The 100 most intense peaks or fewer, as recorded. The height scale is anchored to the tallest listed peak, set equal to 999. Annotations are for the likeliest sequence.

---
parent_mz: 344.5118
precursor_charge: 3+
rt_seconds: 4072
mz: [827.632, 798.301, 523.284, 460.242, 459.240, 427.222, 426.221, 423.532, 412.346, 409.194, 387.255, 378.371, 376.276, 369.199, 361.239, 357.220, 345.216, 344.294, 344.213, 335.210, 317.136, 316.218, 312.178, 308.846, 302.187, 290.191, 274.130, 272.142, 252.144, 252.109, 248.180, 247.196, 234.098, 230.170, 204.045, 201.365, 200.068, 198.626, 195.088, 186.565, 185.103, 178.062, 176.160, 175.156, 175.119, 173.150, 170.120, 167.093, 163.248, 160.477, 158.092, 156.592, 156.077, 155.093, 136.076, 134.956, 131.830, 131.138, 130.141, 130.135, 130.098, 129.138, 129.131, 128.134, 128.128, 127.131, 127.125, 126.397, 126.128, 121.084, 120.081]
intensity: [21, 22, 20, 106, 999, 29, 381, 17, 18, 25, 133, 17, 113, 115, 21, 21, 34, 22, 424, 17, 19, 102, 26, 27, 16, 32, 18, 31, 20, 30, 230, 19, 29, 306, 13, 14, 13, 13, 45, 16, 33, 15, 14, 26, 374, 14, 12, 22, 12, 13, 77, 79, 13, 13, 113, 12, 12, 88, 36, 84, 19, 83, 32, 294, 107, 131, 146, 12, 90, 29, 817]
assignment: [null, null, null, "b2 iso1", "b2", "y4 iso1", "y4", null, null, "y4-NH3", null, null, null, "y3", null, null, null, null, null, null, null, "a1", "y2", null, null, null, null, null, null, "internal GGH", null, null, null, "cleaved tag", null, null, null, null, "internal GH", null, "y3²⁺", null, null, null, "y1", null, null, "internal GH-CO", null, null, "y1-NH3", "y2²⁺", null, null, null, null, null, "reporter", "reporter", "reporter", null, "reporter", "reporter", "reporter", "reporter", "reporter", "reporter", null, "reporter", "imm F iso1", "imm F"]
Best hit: [TMT6plex]-NDFGGHR
ID confidence: 0.90
Other possibilities: -
Mods: a TMT 6/10/11-plex tag on the N-terminus | Elemental formula: C41[13C]4H67N14[15N]O13 | Monoisotopic mass: 1030.5147 Da | Precursor error: -1.1 ppm | Bond coverage: 5 of 6 | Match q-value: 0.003 | Protein match: Semaphorin-3A (SEMA3A, Q14563) | Location: 271-277 | Taxon: Homo sapiens | Order taken from the database: N1-D2

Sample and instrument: The sample was taken from Homo sapiens. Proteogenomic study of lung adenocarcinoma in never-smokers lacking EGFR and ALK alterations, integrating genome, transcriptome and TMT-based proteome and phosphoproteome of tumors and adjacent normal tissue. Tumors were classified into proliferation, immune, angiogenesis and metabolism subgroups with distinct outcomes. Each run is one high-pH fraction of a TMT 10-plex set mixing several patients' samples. Conditions of this sample: material: lung tissue; clinical group: never-smoker lung adenocarcinoma without EGFR or ALK alteration; extract: tryptic peptides, high-pH reversed-phase fraction, global proteome; fraction: 24. The digesting enzyme was trypsin. Acquisition: HCD on Q Exactive.